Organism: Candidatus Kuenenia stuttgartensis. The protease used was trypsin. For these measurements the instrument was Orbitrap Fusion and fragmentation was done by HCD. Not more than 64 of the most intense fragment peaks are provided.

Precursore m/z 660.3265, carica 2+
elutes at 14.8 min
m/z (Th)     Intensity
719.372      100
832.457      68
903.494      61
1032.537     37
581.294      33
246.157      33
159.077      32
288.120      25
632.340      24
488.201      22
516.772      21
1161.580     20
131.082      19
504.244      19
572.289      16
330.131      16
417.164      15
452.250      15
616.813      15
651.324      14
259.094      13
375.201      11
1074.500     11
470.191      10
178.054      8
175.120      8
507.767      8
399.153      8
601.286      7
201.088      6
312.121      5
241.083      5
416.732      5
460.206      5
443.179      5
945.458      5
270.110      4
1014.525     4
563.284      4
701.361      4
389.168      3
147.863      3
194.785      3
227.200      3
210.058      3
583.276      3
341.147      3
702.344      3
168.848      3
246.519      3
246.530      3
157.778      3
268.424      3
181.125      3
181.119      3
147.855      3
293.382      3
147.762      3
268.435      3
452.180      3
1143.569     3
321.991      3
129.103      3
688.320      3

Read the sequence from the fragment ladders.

The neutral mass of the precursor (m/z 660.3265, 2+) is 1318.638 Da.

With water plus a proton (19.018) as the starting point, the y ladder from the C-terminus reads:
y1 175.120: +156.102 = R
y2 246.157: +71.037 = A
y3 375.201: +129.044 = E
y4 504.244: +129.043 = E
y5 632.340: +128.096 = K
y6 719.372: +87.032 = S
y7 832.457: +113.085 = L/I
y8 903.494: +71.037 = A
y9 1032.537: +129.043 = E
y10 1161.580: +129.043 = E
Last y -> MH+ (whole peptide): 158.07 = possibly A + S, or G + T (order not shown)

The b-ion series, read from the N-terminus, with a start of 1.007 (one proton):
b2 159.077: +158.070 = possibly A + S, or G + T (order not shown)
b3 288.120: +129.043 = E
b4 417.164: +129.044 = E
b5 488.201: +71.037 = A
b6 601.286: +113.085 = L/I
b7 688.320: +87.034 = S
b9 945.458: +257.138 = possibly E + K, or R + T (order not shown)
b10 1074.500: +129.042 = E
Gap from the last b ion to MH+ - H2O: 227.14 = possibly A + R, or L/I + N, or Q + V (order not shown)

So far the sequence reads (158.070 Da)EEALSKEEAR, with masses in place of the unread parts. Mass does not tell L from I, so L stands for either.

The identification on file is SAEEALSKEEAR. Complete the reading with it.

158.070: SA, 158.069 by calculation
Peptide mass: 1318.636 Da (calculated).

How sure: 0.99
Marked peaks: 131.082 = a2 | 159.077 = b2 | 175.120 = y1 | 201.088 = int AE | 241.083 = int EE-H2O | 246.157 = y2 | 259.094 = int EE | 270.110 = b3-H2O | 288.120 = b3 | 312.121 = int AEE-H2O | 330.131 = int AEE | 375.201 = y3 | 389.168 = a4 | 399.153 = b4-H2O | 416.732 = y7(2+) | 417.164 = b4 | 452.250 = y8(2+) | 460.206 = a5 | 470.191 = b5-H2O | 488.201 = b5 | 504.244 = y4 | 507.767 = y9-H2O(2+) | 516.772 = y9(2+) | 572.289 = y10-H2O(2+) | 581.294 = y10(2+) | 583.276 = b6-H2O | 601.286 = b6 | 616.813 = y11(2+) | 632.340 = y5 | 651.324 = prec-H2O(2+) | 688.320 = b7 | 701.361 = y6-H2O | 702.344 = y6-NH3 | 719.372 = y6 | 832.457 = y7 | 903.494 = y8 | 945.458 = b9 | 1014.525 = y9-H2O | 1032.537 = y9 | 1074.500 = b10 | 1143.569 = y10-H2O | 1161.580 = y10